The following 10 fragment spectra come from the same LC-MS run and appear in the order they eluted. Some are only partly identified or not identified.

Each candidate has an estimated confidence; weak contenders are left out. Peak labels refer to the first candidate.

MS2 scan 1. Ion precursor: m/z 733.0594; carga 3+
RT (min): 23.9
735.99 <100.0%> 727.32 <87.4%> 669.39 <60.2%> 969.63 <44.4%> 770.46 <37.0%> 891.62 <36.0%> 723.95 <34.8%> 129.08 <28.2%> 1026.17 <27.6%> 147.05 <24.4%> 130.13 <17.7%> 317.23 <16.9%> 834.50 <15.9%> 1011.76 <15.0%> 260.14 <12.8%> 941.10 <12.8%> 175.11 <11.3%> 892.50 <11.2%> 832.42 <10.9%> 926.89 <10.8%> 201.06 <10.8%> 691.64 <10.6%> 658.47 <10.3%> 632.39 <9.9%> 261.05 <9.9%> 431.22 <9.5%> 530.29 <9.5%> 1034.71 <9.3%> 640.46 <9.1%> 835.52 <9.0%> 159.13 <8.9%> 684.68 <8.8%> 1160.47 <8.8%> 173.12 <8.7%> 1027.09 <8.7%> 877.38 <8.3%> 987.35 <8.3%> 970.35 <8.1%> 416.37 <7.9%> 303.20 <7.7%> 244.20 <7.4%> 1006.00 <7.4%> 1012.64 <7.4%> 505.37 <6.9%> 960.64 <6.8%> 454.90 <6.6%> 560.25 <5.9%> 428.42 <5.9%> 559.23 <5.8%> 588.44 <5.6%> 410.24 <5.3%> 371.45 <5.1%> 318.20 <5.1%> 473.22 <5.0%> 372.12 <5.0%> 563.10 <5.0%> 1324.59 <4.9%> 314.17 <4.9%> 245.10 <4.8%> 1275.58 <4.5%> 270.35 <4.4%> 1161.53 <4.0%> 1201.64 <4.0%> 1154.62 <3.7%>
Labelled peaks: none made
Peptide candidates: unknown
Precursor neutral mass: 2196.156 Da

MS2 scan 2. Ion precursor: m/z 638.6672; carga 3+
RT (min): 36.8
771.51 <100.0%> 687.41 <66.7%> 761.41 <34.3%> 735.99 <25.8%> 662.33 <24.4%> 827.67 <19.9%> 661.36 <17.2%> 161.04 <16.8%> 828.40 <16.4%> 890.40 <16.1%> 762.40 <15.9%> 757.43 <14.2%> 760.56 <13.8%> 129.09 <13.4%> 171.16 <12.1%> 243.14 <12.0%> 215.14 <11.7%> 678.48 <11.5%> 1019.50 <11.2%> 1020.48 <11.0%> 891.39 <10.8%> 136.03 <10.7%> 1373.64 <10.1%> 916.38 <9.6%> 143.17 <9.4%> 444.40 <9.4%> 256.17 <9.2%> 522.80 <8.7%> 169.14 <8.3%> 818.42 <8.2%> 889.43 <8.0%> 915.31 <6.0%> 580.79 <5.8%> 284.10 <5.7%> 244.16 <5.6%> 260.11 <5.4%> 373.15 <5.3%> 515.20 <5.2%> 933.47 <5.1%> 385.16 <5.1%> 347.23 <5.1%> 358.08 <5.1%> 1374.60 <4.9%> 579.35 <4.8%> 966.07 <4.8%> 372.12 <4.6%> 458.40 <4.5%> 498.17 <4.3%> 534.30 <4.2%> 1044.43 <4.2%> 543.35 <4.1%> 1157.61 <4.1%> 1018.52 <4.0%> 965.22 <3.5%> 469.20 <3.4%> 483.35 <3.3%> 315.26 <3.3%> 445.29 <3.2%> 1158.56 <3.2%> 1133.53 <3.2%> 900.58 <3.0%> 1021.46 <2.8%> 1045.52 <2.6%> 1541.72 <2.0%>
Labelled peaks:
161.04  y2
260.11  y3
373.15  y4
444.40  y5
757.43  y8
543.35  b4
916.38  b7
1044.43  b8
522.80  b8 2+
1157.61  b9
579.35  b9 2+
1373.64  b11
687.41  b11 2+
735.99  b12 2+
1541.72  b13
771.51  b13 2+
827.67  b14 2+
662.33  b5-H2O
678.48  b11-H2O 2+
515.20  a4
136.03  immonium Y
445.29  y5 M+1
1045.52  b8 M+1
1158.56  b9 M+1
1374.60  b11 M+1
Peptide candidates: {"YELHHHVQITDPAIVAA": "almost certain"}
Precursor error: +0.1 ppm | Matched intensity: 53% | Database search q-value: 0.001 | Precursor neutral mass: 1912.980 Da | Stretches of unproven order: Y1-H4, H5-V7, T10-D11

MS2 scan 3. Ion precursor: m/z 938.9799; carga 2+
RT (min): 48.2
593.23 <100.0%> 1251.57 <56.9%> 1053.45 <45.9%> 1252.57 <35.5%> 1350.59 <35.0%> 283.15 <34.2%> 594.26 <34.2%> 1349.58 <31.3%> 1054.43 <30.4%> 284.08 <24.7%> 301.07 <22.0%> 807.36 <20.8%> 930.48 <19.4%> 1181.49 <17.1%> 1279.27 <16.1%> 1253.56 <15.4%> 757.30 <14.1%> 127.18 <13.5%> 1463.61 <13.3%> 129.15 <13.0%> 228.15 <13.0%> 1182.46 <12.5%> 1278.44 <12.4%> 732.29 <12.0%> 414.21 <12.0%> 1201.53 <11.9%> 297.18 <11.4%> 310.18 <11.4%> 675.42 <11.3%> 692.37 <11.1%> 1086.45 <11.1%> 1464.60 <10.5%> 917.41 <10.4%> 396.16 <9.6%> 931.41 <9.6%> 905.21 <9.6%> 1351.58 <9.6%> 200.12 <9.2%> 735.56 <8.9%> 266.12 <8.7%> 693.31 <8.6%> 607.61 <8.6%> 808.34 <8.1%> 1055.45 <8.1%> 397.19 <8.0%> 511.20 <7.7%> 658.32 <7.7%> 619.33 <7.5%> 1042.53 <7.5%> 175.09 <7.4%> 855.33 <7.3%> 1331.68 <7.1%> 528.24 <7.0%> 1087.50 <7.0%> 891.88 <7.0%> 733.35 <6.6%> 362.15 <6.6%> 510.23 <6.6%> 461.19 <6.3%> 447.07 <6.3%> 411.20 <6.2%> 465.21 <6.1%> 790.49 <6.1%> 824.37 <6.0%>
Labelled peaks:
310.18  y2
593.23  y5
692.37  y6
855.33  y7
1053.45  y9
1181.49  y11
1252.57  y12
1349.58  y13
675.42  y13 2+
1463.61  y14
732.29  y14 2+
301.07  b2
414.21  b3
528.24  b4
824.37  b8
461.19  b9 2+
1331.68  y13-H2O
283.15  b2-H2O
396.16  b3-H2O
510.23  b4-H2O
511.20  b4-NH3
807.36  b8-NH3
594.26  y5 M+1
808.34  b8-NH3 M+1
1054.43  y9 M+1
1182.46  y11 M+1
1253.56  y12 M+1
1464.60  y14 M+1
Peptide candidates: {"EK[Carbamyl]INPAGAPTYVPGEYK": "highly likely"}
Precursor error: +4.6 ppm | Matched intensity: 56% | Precursor neutral mass: 1875.945 Da | Stretches of unproven order: E1-K2, G7-A8, P13-E15, Y16-K17

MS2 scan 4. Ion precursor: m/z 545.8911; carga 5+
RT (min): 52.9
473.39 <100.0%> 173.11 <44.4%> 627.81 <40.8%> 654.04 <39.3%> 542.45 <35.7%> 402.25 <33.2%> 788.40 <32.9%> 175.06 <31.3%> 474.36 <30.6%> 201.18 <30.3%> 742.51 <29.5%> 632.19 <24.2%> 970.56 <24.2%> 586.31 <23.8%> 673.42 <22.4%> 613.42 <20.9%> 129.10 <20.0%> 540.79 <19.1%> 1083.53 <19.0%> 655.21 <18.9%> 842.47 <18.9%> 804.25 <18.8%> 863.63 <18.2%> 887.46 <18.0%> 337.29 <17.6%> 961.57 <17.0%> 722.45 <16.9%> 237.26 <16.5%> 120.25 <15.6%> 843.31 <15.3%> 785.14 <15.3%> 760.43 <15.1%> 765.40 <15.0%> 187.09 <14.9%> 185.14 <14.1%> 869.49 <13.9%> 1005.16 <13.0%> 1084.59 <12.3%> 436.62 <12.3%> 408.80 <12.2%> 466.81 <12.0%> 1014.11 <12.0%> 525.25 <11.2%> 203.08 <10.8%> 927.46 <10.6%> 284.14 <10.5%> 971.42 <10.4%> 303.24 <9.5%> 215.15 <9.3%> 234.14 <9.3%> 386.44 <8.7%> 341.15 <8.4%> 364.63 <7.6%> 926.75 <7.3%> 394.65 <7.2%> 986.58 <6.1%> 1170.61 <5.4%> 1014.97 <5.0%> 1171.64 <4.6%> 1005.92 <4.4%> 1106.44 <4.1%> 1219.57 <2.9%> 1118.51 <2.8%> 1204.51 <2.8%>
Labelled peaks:
175.06  y1
303.24  y2
402.25  y3
473.39  y4
237.26  y4 2+
586.31  y5
673.42  y6
337.29  y6 2+
788.40  y7
394.65  y7 2+
887.46  y8
986.58  y9
1083.53  y10
1170.61  y11
654.04  y12 2+
436.62  y12 3+
970.56  y17 2+
742.51  y20 3+
201.18  b2
869.49  y8-H2O
173.11  a2
842.47  y15 2+ or y23 3+
474.36  y4 M+1
1171.64  y11 M+1
Peptide candidates: {"ISNGEGVER[Deamidated]VFQTHSPVVDSIAVKR": "about even", "ISN[Deamidated]GEGVERVFQTHSPVVDSIAVKR": "less likely", "ISNGEGVERVFQ[Deamidated]THSPVVDSIAVKR": "less likely"}
Too few site-determining ions to place the modification firmly.
Precursor neutral mass: 2724.419 Da

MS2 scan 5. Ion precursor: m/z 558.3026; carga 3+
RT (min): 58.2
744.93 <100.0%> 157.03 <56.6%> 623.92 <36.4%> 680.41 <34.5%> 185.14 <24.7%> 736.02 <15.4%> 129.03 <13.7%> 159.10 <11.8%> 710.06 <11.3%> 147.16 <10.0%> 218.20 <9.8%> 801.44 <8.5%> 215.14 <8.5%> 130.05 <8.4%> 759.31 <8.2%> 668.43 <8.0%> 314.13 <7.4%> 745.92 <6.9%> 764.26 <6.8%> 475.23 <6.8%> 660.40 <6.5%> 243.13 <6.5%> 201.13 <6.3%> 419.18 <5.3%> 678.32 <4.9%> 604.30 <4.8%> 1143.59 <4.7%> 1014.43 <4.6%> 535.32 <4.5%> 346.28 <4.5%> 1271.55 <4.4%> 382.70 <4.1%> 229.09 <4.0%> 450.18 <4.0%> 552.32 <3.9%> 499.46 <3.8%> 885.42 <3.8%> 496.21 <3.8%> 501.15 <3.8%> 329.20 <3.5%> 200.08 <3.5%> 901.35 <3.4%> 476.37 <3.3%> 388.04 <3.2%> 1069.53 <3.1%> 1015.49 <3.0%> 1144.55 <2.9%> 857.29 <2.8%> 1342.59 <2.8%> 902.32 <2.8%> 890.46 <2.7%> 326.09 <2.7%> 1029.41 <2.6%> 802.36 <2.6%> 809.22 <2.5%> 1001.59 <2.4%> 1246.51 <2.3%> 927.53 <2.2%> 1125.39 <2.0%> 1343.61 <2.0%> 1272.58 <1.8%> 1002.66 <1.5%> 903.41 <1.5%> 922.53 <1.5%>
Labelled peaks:
147.16  y1
218.20  y2
346.28  y3
475.23  y4
604.30  y5
1246.51  y10
623.92  y10 2+
744.93  y12 2+
801.44  y13 2+
185.14  b2
314.13  b3
922.53  b8
1069.53  b9
535.32  b9 2+
129.03  y1-H2O
201.13  y2-NH3
329.20  y3-NH3
736.02  y12-H2O 2+
157.03  a2
680.41  b6 or y11 2+
Peptide candidates: {"ALELPRELFEEQAK": "almost certain"}
Precursor error: +1.7 ppm | Matched intensity: 65% | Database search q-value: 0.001 | Precursor neutral mass: 1671.886 Da | Stretches of unproven order: P5-L8

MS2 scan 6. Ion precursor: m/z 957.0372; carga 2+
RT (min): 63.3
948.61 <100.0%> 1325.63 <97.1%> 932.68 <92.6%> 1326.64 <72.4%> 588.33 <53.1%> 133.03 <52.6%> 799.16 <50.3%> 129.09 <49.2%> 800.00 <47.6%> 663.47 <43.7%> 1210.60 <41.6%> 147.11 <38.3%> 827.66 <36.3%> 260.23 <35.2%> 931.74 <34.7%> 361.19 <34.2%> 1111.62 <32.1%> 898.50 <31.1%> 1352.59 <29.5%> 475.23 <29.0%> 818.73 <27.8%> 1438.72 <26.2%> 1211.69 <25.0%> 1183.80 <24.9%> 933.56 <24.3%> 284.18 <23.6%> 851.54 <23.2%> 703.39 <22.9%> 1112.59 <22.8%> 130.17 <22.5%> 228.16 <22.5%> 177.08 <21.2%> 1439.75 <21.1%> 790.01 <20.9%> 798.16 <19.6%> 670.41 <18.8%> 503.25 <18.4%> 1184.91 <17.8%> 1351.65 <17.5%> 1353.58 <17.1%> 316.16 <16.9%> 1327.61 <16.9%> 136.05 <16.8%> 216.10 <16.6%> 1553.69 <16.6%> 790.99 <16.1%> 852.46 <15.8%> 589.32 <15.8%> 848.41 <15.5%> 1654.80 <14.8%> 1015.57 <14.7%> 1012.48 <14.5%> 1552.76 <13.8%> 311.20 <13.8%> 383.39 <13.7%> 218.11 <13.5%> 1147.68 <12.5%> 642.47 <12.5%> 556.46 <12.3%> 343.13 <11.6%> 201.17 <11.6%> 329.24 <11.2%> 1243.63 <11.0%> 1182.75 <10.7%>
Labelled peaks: none made
Peptide candidates: unknown
Precursor neutral mass: 1912.060 Da

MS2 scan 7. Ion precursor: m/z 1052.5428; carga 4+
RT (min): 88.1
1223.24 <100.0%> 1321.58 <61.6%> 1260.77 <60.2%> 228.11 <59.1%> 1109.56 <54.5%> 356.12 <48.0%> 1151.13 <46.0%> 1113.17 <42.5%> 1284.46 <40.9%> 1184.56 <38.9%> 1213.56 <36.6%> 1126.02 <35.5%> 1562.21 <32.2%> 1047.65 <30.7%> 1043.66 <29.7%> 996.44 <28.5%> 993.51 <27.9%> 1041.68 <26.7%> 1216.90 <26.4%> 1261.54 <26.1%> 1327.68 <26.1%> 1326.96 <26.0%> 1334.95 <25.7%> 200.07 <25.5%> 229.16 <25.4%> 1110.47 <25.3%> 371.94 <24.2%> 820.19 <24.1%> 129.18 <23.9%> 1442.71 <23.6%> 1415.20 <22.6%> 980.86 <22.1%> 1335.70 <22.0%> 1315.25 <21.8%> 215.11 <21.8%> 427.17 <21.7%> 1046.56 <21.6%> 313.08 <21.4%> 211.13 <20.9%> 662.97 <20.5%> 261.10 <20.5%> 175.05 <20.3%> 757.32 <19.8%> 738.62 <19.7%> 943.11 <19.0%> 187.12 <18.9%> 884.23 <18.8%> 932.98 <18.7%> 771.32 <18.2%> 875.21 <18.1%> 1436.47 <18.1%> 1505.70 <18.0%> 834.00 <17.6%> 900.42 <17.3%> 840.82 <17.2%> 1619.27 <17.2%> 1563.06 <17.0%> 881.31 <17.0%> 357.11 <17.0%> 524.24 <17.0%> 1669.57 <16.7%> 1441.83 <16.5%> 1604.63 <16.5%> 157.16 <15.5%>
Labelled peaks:
175.05  y1
881.31  y7
1109.56  y9
820.19  y14 2+
1126.02  y19 2+
1505.70  y25 2+
1562.21  y26 2+
1619.27  y27 2+
1669.57  y28 2+
1113.17  y28 3+
1151.13  y29 3+
1184.56  y30 3+
1223.24  y31 3+
1260.77  y32 3+
228.11  b2
356.12  b3
427.17  b4
1213.56  b32 3+
157.16  y1-H2O
211.13  b2-NH3
200.07  a2
662.97  y11 2+ or b12 2+
1284.46  y33 3+ or b22 2+
1441.83  y24 2+ or b25 2+
1047.65  parent-H2O 4+
357.11  b3 M+1
1110.47  y9 M+1
Peptide candidates: {"VQQAIDTITLLQMEIEELKEKNNSLSQEVQNAQHQR with an M+1 precursor": "almost certain"}
Matched intensity: 52% | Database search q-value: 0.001 | Precursor neutral mass: 4206.142 Da (M+1 peak) | Stretches of unproven order: V1-Q2, Q12-E17, L18-N22, N23-Q27, E28-V29, Q30-A32, Q33-Q35

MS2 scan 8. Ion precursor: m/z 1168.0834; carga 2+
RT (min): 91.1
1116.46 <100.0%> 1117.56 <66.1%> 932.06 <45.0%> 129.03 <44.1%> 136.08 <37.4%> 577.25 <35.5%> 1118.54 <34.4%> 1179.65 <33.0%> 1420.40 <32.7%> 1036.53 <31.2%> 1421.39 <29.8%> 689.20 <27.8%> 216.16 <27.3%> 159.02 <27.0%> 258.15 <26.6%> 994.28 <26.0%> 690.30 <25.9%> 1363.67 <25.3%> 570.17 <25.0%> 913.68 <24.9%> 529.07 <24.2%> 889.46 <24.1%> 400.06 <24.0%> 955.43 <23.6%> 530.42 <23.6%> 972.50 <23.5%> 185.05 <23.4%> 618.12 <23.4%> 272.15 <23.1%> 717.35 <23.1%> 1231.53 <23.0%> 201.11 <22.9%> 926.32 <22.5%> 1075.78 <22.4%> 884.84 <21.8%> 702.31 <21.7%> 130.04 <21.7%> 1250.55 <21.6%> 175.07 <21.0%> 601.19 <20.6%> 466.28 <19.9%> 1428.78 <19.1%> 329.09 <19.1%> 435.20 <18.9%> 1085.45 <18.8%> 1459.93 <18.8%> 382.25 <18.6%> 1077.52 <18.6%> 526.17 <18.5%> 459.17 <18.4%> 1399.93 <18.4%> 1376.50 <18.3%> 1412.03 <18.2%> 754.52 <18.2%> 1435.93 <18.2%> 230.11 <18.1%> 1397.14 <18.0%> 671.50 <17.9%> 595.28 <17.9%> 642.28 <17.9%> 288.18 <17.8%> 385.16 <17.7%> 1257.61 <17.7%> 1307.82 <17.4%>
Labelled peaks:
459.17  y4
689.20  y6
889.46  y8
1036.53  y9
1250.55  y11
1363.67  y12
185.05  b2
272.15  b3
400.06  b4
972.50  b9
1085.45  b10
129.03  y1-H2O
201.11  y2-NH3
382.25  b4-H2O
955.43  b9-NH3
159.02  immonium W
Peptide candidates: {"LASQLSGWELN[Deamidated]VM[Oxidation]TVDDLQAK": "more likely than not"}
Precursor neutral mass: 2334.152 Da

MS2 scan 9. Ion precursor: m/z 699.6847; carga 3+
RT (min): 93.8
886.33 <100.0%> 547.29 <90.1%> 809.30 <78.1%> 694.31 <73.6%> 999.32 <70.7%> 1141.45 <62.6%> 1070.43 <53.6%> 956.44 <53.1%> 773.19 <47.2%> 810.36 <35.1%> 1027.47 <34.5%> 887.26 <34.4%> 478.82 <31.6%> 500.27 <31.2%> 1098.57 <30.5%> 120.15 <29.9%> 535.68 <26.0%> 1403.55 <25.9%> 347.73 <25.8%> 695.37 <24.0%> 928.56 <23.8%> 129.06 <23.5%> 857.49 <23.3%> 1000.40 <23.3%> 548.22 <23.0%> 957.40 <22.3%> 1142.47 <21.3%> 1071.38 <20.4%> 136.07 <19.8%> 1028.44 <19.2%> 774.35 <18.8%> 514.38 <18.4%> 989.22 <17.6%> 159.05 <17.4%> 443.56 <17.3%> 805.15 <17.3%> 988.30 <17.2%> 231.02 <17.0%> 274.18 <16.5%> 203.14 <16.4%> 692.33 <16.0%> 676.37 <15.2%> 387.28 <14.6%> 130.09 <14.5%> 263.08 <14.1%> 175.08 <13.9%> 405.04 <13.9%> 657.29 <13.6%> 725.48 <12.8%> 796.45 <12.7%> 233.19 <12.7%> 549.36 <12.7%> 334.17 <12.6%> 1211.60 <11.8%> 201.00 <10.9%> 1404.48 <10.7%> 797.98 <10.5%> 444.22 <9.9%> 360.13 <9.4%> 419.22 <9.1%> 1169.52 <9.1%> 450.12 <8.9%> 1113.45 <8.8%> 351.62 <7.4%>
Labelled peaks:
450.12  y3
547.29  y4
274.18  y4 2+
694.31  y5
347.73  y5 2+
809.30  y6
956.44  y7
478.82  y7 2+
1027.47  y8
514.38  y8 2+
1098.57  y9
1211.60  y10
805.15  y14 2+
231.02  b2
360.13  b3
351.62  b6 2+
773.19  b7
387.28  b7 2+
886.33  b8
443.56  b8 2+
999.32  b9
500.27  b9 2+
1070.43  b10
535.68  b10 2+
1141.45  b11
1403.55  b13
129.06  y1-H2O
676.37  y5-H2O
120.15  immonium F
548.22  y4 M+1
695.37  y5 M+1
774.35  b7 M+1
810.36  y6 M+1
887.26  b8 M+1
957.40  y7 M+1
1000.40  b9 M+1
1028.44  y8 M+1
1071.38  b10 M+1
1142.47  b11 M+1
1404.48  b13 M+1
Peptide candidates: {"[Formyl]-SDEEGRALLAAFDFPFRK": "more likely than not"}
Precursor neutral mass: 2096.032 Da

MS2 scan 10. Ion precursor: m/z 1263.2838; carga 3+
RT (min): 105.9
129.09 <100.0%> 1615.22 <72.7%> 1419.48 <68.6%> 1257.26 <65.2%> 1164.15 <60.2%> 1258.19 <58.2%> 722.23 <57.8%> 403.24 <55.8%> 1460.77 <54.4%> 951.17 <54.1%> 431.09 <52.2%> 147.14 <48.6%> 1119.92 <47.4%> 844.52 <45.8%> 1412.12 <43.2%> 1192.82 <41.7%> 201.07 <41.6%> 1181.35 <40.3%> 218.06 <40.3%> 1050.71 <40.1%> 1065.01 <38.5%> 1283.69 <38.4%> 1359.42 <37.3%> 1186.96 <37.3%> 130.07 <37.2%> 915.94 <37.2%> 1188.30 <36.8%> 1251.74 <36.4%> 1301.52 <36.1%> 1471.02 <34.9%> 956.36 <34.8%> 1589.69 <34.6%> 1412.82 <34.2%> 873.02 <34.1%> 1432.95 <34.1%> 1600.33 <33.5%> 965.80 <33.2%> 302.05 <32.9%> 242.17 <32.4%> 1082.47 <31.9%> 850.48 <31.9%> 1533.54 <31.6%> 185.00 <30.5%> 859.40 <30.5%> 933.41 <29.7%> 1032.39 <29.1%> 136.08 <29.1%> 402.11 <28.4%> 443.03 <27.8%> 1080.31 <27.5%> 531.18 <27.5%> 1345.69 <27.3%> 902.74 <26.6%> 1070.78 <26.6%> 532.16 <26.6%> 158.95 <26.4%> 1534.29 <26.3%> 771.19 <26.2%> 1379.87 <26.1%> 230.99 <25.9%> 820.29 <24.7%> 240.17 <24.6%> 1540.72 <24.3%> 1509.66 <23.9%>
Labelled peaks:
147.14  y1
218.06  y2
402.11  y4
531.18  y5
844.52  y8
1460.77  y14
1589.69  y15
859.40  y16 2+
915.94  y17 2+
965.80  y18 2+
1050.71  y20 2+
1188.30  y22 2+
1533.54  y27 2+
1615.22  y28 2+
230.99  b2
302.05  b3
431.09  b4
722.23  b6
951.17  b8
1540.72  b12
771.19  b12 2+
873.02  b14 2+
1164.15  b19 2+
1192.82  b20 2+
129.09  y1-H2O
933.41  b8-H2O
850.48  b7 or y16-H2O 2+
1080.31  b9-H2O or b28-H2O 3+
1257.26  parent-H2O 3+
136.08  immonium Y
158.95  immonium W
Peptide candidates: {"DDAEKYQTFWQQFGLVLKEGPAEDFANQEAIAK with an M+1 precursor": "almost certain"}
Matched intensity: 52% | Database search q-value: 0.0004 | Precursor neutral mass: 3786.830 Da (M+1 peak) | Stretches of unproven order: Q7-T8, F9-Q11, P21-F25, A26-Q28, A30-I31

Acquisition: Protease used: trypsin. Instrument used: Orbitrap Fusion. Fragmentation used: HCD. Fragment masses are of low resolution, good to about 0.5 m/z.